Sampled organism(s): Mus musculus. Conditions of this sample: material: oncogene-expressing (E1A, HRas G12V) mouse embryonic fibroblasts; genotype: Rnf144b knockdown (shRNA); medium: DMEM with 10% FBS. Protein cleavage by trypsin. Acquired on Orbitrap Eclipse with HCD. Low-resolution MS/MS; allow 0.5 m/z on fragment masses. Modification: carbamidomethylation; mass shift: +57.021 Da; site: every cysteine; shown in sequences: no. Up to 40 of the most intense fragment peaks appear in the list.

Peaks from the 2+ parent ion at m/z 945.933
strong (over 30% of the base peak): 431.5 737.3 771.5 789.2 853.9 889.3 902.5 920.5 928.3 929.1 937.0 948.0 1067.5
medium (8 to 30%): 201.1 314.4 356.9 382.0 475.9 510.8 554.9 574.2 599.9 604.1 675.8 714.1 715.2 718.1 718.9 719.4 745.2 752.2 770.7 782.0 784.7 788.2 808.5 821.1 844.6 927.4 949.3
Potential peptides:
- LAEAQSHSFSDSAEAGQR [confident]
PTMs: none; Calculated monoisotopic mass: 1889.8504 Da; Cleavages seen: 7 of 17
Annotated peaks: 314.4 b3 | 431.5 y4 | 719.4 b7-18 | 737.3 b7 | 853.9 y16(2+) | 889.3 y17(2+) | 920.5 y9 | 937.0 prec-18(2+) | 1067.5 y10